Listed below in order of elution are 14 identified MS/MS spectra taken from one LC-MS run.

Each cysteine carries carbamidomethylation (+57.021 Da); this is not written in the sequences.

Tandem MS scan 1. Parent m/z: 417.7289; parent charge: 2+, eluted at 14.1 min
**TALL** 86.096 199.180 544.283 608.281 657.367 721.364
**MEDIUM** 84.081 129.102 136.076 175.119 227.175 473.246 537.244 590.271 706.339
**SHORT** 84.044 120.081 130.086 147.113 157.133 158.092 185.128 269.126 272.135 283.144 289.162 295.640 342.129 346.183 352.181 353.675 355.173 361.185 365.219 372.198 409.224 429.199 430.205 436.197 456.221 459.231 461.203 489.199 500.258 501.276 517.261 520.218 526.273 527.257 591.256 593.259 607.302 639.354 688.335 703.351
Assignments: 175.119: y1 +R | 289.162: y2 +N | 436.197: y3 +M[+15.9949] | 537.244: y4 +T | 269.126: y4^2 | 608.281: y5 +A | 721.364: y6 +L | 361.185: y6^2 | 227.175: b2 +IL | 158.092: y1-NH3 | 272.135: y2-NH3 | 372.198: y3-CH4SO | 473.246: y4-CH4SO | 520.218: y4-NH3 | 544.283: y5-CH4SO | 590.271: y5-H2O | 591.256: y5-NH3 | 295.640: y5-H2O^2 | 657.367: y6-CH4SO | 703.351: y6-H2O | 352.181: y6-H2O^2 | 199.180: a2 | 157.133: internal LA-CO | 185.128: internal LA | 86.096: L/I immonium
Sequence: ILATM[+15.9949]NR (99%)
Modifications: oxidation on M5 | Matched intensity: 84% | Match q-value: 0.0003 | Protein match: CBM20 domain-containing protein (KIW84_021965, A0A9D5B621)

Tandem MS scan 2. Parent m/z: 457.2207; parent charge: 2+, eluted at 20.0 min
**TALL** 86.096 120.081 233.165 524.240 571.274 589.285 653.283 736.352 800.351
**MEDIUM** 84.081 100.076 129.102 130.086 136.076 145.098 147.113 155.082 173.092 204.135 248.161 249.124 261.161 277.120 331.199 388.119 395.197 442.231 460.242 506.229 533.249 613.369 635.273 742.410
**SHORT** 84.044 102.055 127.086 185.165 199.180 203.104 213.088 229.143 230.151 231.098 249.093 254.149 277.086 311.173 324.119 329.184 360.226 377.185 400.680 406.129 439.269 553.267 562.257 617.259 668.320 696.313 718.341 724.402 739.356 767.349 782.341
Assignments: 147.113: y1 +K | 248.161: y2 +T | 395.197: y3 +M[+15.9949] | 524.240: y4 +E | 653.283: y5 +E | 800.351: y6 +F | 400.680: y6^2 | 261.161: b2 +LF | 129.102: y1-H2O | 130.086: y1-NH3 | 230.151: y2-H2O | 331.199: y3-CH4SO | 377.185: y3-H2O | 460.242: y4-CH4SO | 506.229: y4-H2O | 589.285: y5-CH4SO | 635.273: y5-H2O | 736.352: y6-CH4SO | 782.341: y6-H2O | 233.165: a2 | 249.093: internal M[+15.9949]T | 249.124: internal FE-CO | 277.086: internal EM[+15.9949] | 277.120: internal FE | 388.119: internal EEM[+15.9949]-H2O | 406.129: internal EEM[+15.9949] | 84.044: E-H2O immonium | 84.081: K-NH3 immonium | 86.096: L/I immonium | 102.055: E immonium | 120.081: F immonium
Sequence: LFEEM[+15.9949]TK (99%)
Modifications: oxidation on M5 | Matched intensity: 81% | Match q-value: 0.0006

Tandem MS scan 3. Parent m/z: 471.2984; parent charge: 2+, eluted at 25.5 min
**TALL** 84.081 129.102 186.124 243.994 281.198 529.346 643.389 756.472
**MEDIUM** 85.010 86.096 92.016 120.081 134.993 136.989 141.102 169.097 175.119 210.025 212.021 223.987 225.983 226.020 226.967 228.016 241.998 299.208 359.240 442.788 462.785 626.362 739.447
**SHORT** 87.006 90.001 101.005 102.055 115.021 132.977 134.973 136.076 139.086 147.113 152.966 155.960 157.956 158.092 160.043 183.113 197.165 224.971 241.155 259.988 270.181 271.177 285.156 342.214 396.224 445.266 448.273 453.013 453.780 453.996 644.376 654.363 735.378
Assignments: 175.119: y1 +R | 359.240: y3 +AL | 529.346: y5 +GI | 643.389: y6 +N | 756.472: y7 +L | 442.788: y8^2 +K | 186.124: b2 +GK | 299.208: b3 +L | 158.092: y1-NH3 | 271.177: y2-NH3 | 342.214: y3-NH3 | 626.362: y6-NH3 | 739.447: y7-NH3 | 169.097: b2-NH3 | 281.198: b3-H2O | 396.224: b4-NH3 | 462.785: parent-NH3^2 | 285.156: internal LNG | 84.081: K-NH3 immonium | 86.096: L/I immonium
Sequence: GKLNGIALR (99%)
Modifications: none | Matched intensity: 54% | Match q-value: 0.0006

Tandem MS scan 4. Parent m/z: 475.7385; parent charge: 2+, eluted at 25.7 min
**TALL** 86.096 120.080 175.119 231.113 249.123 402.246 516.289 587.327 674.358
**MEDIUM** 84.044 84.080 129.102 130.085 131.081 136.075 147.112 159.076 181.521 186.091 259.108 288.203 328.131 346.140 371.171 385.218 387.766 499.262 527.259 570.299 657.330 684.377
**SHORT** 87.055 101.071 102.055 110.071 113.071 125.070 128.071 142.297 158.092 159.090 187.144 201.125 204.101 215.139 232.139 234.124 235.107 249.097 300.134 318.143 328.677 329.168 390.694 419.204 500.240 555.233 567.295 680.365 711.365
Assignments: 175.119: y1 +R | 288.203: y2 +I | 402.246: y3 +N | 516.289: y4 +N | 587.327: y5 +A | 674.358: y6 +S | 158.092: y1-NH3 | 385.218: y3-NH3 | 499.262: y4-NH3 | 570.299: y5-NH3 | 657.330: y6-NH3 | 328.677: y6-H2O^2 | 329.168: y6-NH3^2 | 259.108: b2-H2O | 346.140: b3-H2O | 102.055: a1 | 249.123: a2 | 131.081: internal SA-CO | 159.076: internal SA | 235.107: internal FS | 84.044: E-H2O immonium | 86.096: L/I immonium | 87.055: N immonium | 120.080: F immonium
Sequence: EFSANNIR (99%)
Modifications: none | Matched intensity: 68% | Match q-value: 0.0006 | Protein match: Phospho-2-dehydro-3-deoxyheptonate aldolase (KIW84_015708, A0A9D5BRX0)

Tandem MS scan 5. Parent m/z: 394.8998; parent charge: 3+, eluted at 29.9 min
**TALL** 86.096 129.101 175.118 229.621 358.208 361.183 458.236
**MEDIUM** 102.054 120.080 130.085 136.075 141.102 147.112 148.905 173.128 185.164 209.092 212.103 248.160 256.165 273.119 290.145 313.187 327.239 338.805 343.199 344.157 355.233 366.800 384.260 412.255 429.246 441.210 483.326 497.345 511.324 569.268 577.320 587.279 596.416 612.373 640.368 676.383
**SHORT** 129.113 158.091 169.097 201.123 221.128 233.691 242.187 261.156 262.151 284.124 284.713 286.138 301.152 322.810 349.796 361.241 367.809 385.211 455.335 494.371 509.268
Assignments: 175.118: y1 +R | 290.145: y2 +D | 361.183: y3 +A | 458.236: y4 +P | 229.621: y4^2 | 587.279: y5 +E | 242.187: b2 +IK | 497.345: b5 +VVG | 596.416: b6 +V | 158.091: y1-NH3 | 273.119: y2-NH3 | 344.157: y3-NH3 | 441.210: y4-NH3 | 569.268: y5-H2O | 141.102: internal PA-CO | 169.097: internal PA | 256.165: internal VVG | 284.124: internal PAD | 286.138: internal GVE | 327.239: internal KVV | 355.233: internal VVGV | 384.260: internal KVVG | 385.211: internal VGVE | 86.096: L/I immonium | 102.054: E immonium | 129.113: R immonium
Sequence: IKVVGVEPADR (99%)
Modifications: none | Matched intensity: 55% | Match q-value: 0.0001 | Protein match: Cysteine synthase (KIW84_032860, A0A9D5B2F3)
Likely interfering peptide: KVDPSLIAPNK (3+, m/z 394.57): 147.112: y1 | 261.156: y2 | 343.199: b3 | 358.208: y3 | 429.246: y4 | 640.368: b6

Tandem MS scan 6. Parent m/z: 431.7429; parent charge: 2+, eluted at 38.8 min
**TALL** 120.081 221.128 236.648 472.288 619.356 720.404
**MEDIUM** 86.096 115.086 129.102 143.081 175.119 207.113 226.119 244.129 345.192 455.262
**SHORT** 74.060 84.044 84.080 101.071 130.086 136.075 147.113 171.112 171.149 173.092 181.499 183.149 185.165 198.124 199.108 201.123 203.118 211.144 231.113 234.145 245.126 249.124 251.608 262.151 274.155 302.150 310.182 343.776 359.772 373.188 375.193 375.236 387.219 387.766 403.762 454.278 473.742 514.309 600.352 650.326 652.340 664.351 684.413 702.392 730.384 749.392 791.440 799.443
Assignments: 175.119: y1 +R | 262.151: y2 +S | 375.236: y3 +L | 472.288: y4 +P | 236.648: y4^2 | 619.356: y5 +F | 310.182: y5^2 | 720.404: y6 +T | 791.440: y7 +A | 143.081: b2 +AA | 244.129: b3 +T | 245.126: y2-NH3 | 454.278: y4-H2O | 455.262: y4-NH3 | 702.392: y6-H2O | 387.219: y7-H2O^2 | 226.119: b3-H2O | 373.188: b4-H2O | 115.086: a2 | 173.092: internal AT | 183.149: internal PL-CO | 201.123: internal LS | 211.144: internal PL | 221.128: internal TF-CO | 231.113: internal TF-H2O | 249.124: internal TF | 74.060: T immonium | 86.096: L/I immonium | 120.081: F immonium
Sequence: AATFPLSR (99%)
Modifications: none | Matched intensity: 77% | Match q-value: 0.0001

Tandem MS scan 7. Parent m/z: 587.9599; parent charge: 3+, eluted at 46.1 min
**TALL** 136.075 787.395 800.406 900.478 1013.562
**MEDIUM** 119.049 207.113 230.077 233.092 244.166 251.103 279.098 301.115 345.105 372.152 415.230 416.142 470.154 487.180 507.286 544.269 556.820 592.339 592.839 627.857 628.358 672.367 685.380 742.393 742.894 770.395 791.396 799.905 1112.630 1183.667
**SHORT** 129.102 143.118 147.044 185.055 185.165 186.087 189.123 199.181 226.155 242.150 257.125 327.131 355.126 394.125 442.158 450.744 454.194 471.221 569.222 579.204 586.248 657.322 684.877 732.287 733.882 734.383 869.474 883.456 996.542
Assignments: 244.166: y2 +PK | 415.230: y4 +GN | 544.269: y5 +E | 672.367: y6 +K | 787.395: y7 +D | 900.478: y8 +I | 450.744: y8^2 | 1013.562: y9 +L | 507.286: y9^2 | 1112.630: y10 +V | 556.820: y10^2 | 1183.667: y11 +A | 592.339: y11^2 | 627.857: y12^2 +A | 684.877: y13^2 +N | 742.393: y14^2 +D | 799.905: y15^2 +D | 279.098: b2 +YD | 394.125: b3 +D | 579.204: b5 +NA | 129.102: y1-H2O | 226.155: y2-H2O | 883.456: y8-NH3 | 996.542: y9-NH3 | 733.882: y14-NH3^2 | 791.396: y15-NH3^2 | 732.287: b7-NH3 | 251.103: a2 | 186.087: internal NA | 230.077: internal DN | 242.150: internal AAV | 257.125: internal NAA | 301.115: internal DNA | 345.105: internal DDN | 372.152: internal DNAA | 416.142: internal DDNA | 136.075: Y immonium | 592.839: y11^2 iso1 | 628.358: y12^2 iso1 | 685.380: y13^2 iso1 | 734.383: y14-NH3^2 iso1 | 742.894: y14^2 iso1 | 800.406: y15^2 iso1
Sequence: YDDNAAVLIDKEGNPK (99%)
Modifications: none | Matched intensity: 84% | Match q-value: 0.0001 | Protein match: Large ribosomal subunit protein uL14c (rpl14, D5MAM6)

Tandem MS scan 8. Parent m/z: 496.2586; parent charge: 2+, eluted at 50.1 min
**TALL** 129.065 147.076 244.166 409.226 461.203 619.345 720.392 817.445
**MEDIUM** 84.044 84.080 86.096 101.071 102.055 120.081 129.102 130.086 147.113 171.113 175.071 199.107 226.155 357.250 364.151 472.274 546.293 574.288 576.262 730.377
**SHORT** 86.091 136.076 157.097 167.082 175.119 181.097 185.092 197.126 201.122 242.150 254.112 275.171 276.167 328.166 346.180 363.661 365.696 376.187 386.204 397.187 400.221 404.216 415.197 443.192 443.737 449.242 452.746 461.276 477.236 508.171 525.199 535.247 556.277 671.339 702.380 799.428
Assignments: 147.113: y1 +K | 244.166: y2 +P | 357.250: y3 +L | 472.274: y4 +D | 619.345: y5 +F | 720.392: y6 +T | 817.445: y7 +P | 409.226: y7^2 | 452.746: y8^2 +S | 175.071: b2 +SS | 129.102: y1-H2O | 130.086: y1-NH3 | 226.155: y2-H2O | 702.380: y6-H2O | 799.428: y7-H2O | 400.221: y7-H2O^2 | 443.737: y8-H2O^2 | 254.112: b3-H2O | 147.076: a2 | 157.097: internal SP-CO | 167.082: internal SP-H2O | 171.113: internal PT-CO | 181.097: internal PT-H2O | 185.092: internal SP | 199.107: internal PT | 364.151: internal TFD | 376.187: internal FDL | 461.203: internal PTFD | 477.236: internal TFDL | 574.288: internal PTFDL | 671.339: internal PTFDLP | 84.080: K-NH3 immonium | 86.096: L/I immonium | 120.081: F immonium
Sequence: SSPTFDLPK (99%)
Modifications: none | Matched intensity: 80% | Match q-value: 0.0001

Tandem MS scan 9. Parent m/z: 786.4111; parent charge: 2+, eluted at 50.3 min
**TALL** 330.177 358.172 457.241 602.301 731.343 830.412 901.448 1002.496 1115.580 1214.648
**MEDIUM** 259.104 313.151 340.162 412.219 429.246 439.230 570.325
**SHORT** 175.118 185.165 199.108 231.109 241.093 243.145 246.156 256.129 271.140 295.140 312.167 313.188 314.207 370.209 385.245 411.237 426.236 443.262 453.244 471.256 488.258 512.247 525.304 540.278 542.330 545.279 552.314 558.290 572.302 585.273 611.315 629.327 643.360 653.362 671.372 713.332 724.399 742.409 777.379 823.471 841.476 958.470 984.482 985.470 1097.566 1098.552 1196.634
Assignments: 175.118: y1 +R | 246.156: y2 +A | 488.258: y5 +GNA | 545.279: y6 +G | 602.301: y7 +G | 731.343: y8 +E | 830.412: y9 +V | 901.448: y10 +A | 1002.496: y11 +T | 1115.580: y12 +I | 558.290: y12^2 | 1214.648: y13 +V | 259.104: b4 | 358.172: b5 +V | 457.241: b6 +V | 570.325: b7 +I | 671.372: b8 +T | 742.409: b9 +A | 841.476: b10 +V | 585.273: y7-NH3 | 713.332: y8-H2O | 984.482: y11-H2O | 985.470: y11-NH3 | 1097.566: y12-H2O | 1098.552: y12-NH3 | 1196.634: y13-H2O | 241.093: b4-H2O | 340.162: b5-H2O | 439.230: b6-H2O | 552.314: b7-H2O | 653.362: b8-H2O | 724.399: b9-H2O | 823.471: b10-H2O | 231.109: a4 | 330.177: a5 | 429.246: a6 | 542.330: a7 | 271.140: internal GGGV | 313.188: internal GGVV | 314.207: internal VIT | 385.245: internal VITA
Sequence: SGGGVVITAVEGGGNAAR (99%)
Modifications: none | Matched intensity: 91% | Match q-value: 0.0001 | Protein match: Rubredoxin family protein (KIW84_025499, A0A9D4YKM3)

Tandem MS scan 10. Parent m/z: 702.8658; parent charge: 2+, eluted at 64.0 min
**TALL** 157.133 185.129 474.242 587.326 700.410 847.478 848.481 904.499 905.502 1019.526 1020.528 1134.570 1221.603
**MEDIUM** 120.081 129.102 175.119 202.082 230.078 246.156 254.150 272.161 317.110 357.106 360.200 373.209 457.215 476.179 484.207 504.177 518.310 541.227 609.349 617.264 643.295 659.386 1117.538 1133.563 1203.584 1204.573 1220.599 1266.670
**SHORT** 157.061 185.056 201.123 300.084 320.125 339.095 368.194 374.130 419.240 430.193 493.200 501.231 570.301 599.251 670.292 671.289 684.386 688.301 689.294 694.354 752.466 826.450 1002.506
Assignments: 175.119: y1 +R | 246.156: y2 +A | 360.200: y3 +N | 474.242: y4 +N | 587.326: y5 +L | 700.410: y6 +L | 847.478: y7 +F | 904.499: y8 +G | 1019.526: y9 +D | 1133.563: y10 +N | 1220.599: y11 +S | 185.129: b2 +AL | 272.161: b3 +S | 501.231: b5 +ND | 457.215: y4-NH3 | 570.301: y5-NH3 | 1002.506: y9-NH3 | 1203.584: y11-NH3 | 254.150: b3-H2O | 368.194: b4-H2O | 484.207: b5-NH3 | 541.227: b6-NH3 | 688.301: b7-NH3 | 157.133: a2 | 694.354: parent-NH3^2 | 201.123: internal LS | 202.082: internal SN | 230.078: internal ND | 317.110: internal SND | 320.125: internal DGF | 374.130: internal SNDG | 430.193: internal LSND | 120.081: F immonium
Sequence: ALSNDGFLLNNAR (99%)
Modifications: none | Matched intensity: 57% | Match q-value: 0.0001

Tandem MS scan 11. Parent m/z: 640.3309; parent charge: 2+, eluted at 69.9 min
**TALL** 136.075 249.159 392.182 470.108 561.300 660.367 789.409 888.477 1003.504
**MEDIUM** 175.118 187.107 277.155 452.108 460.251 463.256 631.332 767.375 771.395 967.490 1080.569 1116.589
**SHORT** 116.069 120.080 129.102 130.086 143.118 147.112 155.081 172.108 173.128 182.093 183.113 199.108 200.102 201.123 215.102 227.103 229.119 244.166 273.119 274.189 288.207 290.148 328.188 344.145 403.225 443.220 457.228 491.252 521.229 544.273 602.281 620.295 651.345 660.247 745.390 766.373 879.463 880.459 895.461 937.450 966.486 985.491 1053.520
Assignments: 175.118: y1 +R | 290.148: y2 +D | 403.225: y3 +L | 460.251: y4 +G | 561.300: y5 +T | 660.367: y6 +V | 789.409: y7 +E | 888.477: y8 +V | 1003.504: y9 +D | 1116.589: y10 +L | 277.155: b2 +YL | 392.182: b3 +D | 491.252: b4 +V | 620.295: b5 +E | 273.119: y2-NH3 | 443.220: y4-NH3 | 544.273: y5-NH3 | 771.395: y7-H2O | 985.491: y9-H2O | 602.281: b5-H2O | 249.159: a2 | 463.256: a4 | 173.128: internal VT-CO | 183.113: internal VT-H2O | 187.107: internal DV-CO | 201.123: internal VT | 215.102: internal DV | 229.119: internal LD | 328.188: internal LDV | 344.145: internal DVE | 457.228: internal LDVE | 136.075: Y immonium
Sequence: YLDVEVTGLDR (99%)
Modifications: none | Matched intensity: 78% | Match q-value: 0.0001 | Protein match: Peptide deformylase (KIW84_077053, A0A9D4VZQ5)

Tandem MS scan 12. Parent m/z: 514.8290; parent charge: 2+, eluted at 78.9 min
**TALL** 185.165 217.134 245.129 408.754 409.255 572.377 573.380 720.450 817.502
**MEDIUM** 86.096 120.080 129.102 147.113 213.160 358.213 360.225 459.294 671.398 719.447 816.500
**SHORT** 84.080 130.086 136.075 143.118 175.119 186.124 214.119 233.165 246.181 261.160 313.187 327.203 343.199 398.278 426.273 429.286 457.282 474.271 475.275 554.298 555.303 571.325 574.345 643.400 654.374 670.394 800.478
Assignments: 147.113: y1 +K | 246.181: y2 +V | 360.225: y3 +N | 459.294: y4 +V | 572.377: y5 +I | 719.447: y6 +F | 816.500: y7 +P | 408.754: y7^2 | 213.160: b2 +LV | 457.282: b4 +PF | 129.102: y1-H2O | 130.086: y1-NH3 | 343.199: y3-NH3 | 185.165: a2 | 429.286: a4 | 313.187: internal VNV | 327.203: internal IVN | 358.213: internal PFI | 426.273: internal IVNV | 474.271: internal FIVN | 571.325: internal PFIVN | 670.394: internal PFIVNV | 84.080: K-NH3 immonium | 86.096: L/I immonium | 120.080: F immonium
Sequence: LVPFIVNVK (99%)
Modifications: none | Matched intensity: 44% | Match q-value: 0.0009 | Protein match: Enoyl reductase (ER) domain-containing protein (KIW84_074707, A0A9D5A093)

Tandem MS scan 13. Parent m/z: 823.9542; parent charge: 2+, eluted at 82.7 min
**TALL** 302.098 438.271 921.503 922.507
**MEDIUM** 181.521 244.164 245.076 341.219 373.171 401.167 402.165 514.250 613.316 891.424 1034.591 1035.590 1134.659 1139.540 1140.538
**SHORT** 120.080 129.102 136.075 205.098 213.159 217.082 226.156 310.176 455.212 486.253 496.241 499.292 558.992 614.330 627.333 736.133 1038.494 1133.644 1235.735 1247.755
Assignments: 244.164: y2 +PK | 341.219: y3 +P | 438.271: y4 +P | 921.503: y9 | 1034.591: y10 +I | 245.076: b2 +DE | 302.098: b3 +G | 401.167: b4 +V | 514.250: b5 +L | 613.316: b6 +V | 129.102: y1-H2O | 226.156: y2-H2O | 496.241: b5-H2O | 217.082: a2 | 373.171: a4 | 486.253: a5 | 213.159: internal VL
Sequence: DEGVLVIPTVADPPPK (99%)
Modifications: none | Matched intensity: 64% | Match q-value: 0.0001 | Protein match: Translocon at the outer membrane of chloroplasts 64 (TOC64, Q9MUK5)

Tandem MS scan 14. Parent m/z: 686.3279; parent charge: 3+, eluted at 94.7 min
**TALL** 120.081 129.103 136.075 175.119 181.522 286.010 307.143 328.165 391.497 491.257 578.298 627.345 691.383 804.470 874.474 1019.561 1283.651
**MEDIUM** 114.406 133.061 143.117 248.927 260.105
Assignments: 307.143: y2 +CK | 491.257: y4 +AL | 578.298: y5 +S | 691.383: y6 +I | 804.470: y7 +L | 1019.561: y9 +NT | 1283.651: y11 +TY | 129.103: y1-H2O | 136.075: Y immonium
Sequence: DCSPNTVTYNTLISALCK (90%)
Modifications: only the fixed ones | Matched intensity: 50% | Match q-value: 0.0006 | Protein match: Uncharacterized protein (KIW84_061836, A0A9D4W633)

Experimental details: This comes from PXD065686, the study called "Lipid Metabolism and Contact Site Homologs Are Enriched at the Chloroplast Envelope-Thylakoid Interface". The sample was prepared from Lathyrus oleraceus. The sample: material: chloroplast membrane fraction; extract: sucrose gradient membrane fraction, in-gel tryptic digest. Digest: trypsin. Note that the instrument was Orbitrap Eclipse.